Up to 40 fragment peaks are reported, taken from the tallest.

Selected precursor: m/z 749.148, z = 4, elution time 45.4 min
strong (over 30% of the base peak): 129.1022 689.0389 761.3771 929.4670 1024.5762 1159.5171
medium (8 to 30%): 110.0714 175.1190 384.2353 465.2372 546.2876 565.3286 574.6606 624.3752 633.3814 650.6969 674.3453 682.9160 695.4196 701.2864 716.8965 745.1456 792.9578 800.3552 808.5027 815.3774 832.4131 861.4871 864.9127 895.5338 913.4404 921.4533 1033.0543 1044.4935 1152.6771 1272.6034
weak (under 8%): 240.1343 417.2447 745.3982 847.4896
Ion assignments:
175.12: y1 +R
417.24: y3 +IE
546.29: y4 +E
674.35: y5 +Q
761.38: y6 +S
832.41: y7 +A
929.47: y8 +P
465.24: y8^2+
1044.49: y9 +D
1159.52: y10 +D
1272.60: y11 +L
815.38: y14^2+ +YGH
864.91: y15^2+ +V
921.45: y16^2+ +I
384.24: b3 +LNR
695.42: b6 +PLT
808.50: b7 +L
895.53: b8 +S
1024.58: b9 +E
1152.68: b10 +K
633.38: b11^2+ +I
682.92: b12^2+ +V
792.96: b14^2+ +YG
861.49: b15^2+ +H
574.66: b15^3+
650.70: b17^3+ +LD
1033.05: b18^2+ +D
689.04: b18^3+
624.38: b11-H2O^2+
110.07: imm(H)
Assignment: LNRPLTLSEKIVYGHLDDPASQEIER - secure, 99%
Modified residues: none | Molecular formula: C131H213N37O43 | Matched intensity: 83% | Protein match: Aconitate hydratase, mitochondrial (ACO2, Q99798) | Species: Homo sapiens | Precursor neutral mass: 2992.563 Da | Order not shown by the fragments: L1-R3, P4-T6, Y13-G14, I24-E25

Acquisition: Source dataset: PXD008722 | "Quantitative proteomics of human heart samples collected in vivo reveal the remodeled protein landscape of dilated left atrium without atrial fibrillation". The sample under study is from Homo sapiens. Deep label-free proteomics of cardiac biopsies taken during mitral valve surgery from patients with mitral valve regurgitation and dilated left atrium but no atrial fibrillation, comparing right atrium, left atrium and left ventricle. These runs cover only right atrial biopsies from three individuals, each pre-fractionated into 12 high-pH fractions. Recorded for this sample: material: right atrium biopsy; clinical group: mitral valve regurgitation; fraction: 10. Protein digestion was performed with trypsin. MS/MS on Q Exactive, fragmentation by HCD.